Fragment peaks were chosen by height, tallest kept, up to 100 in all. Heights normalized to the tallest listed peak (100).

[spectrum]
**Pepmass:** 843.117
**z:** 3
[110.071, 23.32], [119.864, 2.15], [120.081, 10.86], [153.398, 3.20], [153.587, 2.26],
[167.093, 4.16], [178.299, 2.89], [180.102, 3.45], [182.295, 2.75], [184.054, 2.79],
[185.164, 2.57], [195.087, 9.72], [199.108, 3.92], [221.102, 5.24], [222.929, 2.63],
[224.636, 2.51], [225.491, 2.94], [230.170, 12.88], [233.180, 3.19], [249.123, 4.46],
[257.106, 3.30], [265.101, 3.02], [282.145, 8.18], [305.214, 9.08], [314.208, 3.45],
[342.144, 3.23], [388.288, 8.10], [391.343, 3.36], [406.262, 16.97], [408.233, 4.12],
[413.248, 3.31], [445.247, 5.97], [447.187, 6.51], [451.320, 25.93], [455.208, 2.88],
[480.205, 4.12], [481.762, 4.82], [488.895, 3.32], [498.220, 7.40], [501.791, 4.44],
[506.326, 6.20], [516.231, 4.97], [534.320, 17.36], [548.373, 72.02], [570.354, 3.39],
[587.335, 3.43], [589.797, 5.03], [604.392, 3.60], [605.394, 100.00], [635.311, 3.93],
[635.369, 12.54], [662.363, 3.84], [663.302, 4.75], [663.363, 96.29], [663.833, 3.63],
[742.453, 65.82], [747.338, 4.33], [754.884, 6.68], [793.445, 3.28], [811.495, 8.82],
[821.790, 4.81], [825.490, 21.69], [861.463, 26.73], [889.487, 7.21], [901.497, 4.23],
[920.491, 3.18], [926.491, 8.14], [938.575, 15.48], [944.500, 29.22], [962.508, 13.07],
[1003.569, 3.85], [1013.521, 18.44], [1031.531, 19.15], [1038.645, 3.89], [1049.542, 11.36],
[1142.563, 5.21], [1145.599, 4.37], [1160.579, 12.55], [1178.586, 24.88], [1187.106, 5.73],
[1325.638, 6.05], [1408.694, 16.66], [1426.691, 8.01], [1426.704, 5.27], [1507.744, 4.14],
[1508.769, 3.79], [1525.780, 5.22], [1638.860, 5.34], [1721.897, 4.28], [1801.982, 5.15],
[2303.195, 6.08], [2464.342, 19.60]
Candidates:
1) [TMTpro]-TGAEPTTSEFTVLM[Oxidation]HGPK[TMTpro] | 99%
Modifications: a TMTpro tag on the N-terminus, oxidation on M14 and a TMTpro tag on K18
Formula: C99[13C]14H181N23[15N]4O35S
Calculated monoisotopic mass: 2526.3285 Da
Intensity explained: 73%
Bond coverage: 14 of 17
From protein: Sarcalumenin (Srl, Q7TQ48)
Species: Mus musculus
Neutral mass: 2526.329 Da
Peptide ends: one end was not made by the enzyme
Residues the ladder does not order: G2-A3, P5-T6, F10-T11
Marked peaks: 451.320 y1; 548.373 y2; 605.394 y3; 742.453 y4; 889.487 y5; 445.247 y5++; 501.791 y6++; 406.262 b1; 534.320 b3; 663.363 b4; 861.463 b6; 962.508 b7; 1049.542 b8; 1178.586 b9; 1426.704 b11; 1525.780 b12; 1638.860 b13; 825.490 y5-CH4SO; 413.248 y5-CH4SO++; 938.575 y6-CH4SO; 944.500 b7-H2O; 1031.531 b8-H2O; 1160.579 b9-H2O; 1408.694 b11-H2O; 1721.897 b14-CH4SO; 506.326 a3; 635.369 a4; 821.790 prec-CH4SO+++; 167.093 internal HG-CO; 195.087 internal HG; 199.108 internal PT; 249.123 internal FT; 314.208 internal TVL; 455.208 internal LM[Oxidation]HG; 516.231 internal PTTSE; 663.302 internal PTTSEF; 110.071 immonium H; 120.081 immonium F; 305.214 tag ion

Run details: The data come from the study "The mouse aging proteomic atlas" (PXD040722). The biological source of the sample is Mus musculus. Conditions of this sample: strain: C57BL/6J; genotype: wild type; mixed in run: ages 6, 15, 24 and 30 months. Proteins were cut into peptides with trypsin. The instrument in this experiment was Orbitrap Fusion Lumos.